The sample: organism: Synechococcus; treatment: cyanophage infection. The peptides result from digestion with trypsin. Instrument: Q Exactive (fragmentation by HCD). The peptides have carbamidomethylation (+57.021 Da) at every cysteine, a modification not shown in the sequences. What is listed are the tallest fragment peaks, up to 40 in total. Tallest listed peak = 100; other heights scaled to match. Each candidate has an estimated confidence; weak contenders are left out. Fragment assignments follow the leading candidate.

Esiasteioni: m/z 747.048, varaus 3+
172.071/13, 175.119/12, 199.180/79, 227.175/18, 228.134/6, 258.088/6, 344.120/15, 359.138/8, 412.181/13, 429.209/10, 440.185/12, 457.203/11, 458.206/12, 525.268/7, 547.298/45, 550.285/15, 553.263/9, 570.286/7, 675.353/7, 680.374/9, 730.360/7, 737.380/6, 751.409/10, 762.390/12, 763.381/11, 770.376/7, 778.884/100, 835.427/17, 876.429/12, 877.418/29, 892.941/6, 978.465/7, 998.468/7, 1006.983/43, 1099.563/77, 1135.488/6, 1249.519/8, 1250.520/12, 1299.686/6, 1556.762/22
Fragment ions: 172.071 internal GN; 175.119 y1; 199.180 a2; 227.175 b2; 228.134 internal IGG; 258.088 internal PC; 344.120 internal GGND; 359.138 internal PCT; 458.206 internal PCTV; 550.285 y10(2+); 553.263 b6-17; 570.286 b6; 680.374 y6; 730.360 y13(2+); 751.409 y7; 770.376 y14-17(2+); 778.884 y14(2+); 835.427 y15(2+); 892.941 y16(2+); 978.465 y18(2+); 998.468 y19-17(2+); 1006.983 y19(2+); 1099.563 y10; 1299.686 y12; 1556.762 y14
Matches:
* LIGGNDLPCTVPNHASALYAR [99%]
PTMs: only the fixed ones | Chemical formula: C97H155N29O30S | Explained intensity: 72% | Bond coverage: 11 of 20 | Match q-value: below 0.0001 | Observed mass: 2238.122 Da | Stretches of unproven order: G4-N5, T10-V11, P12-H14, S16-A20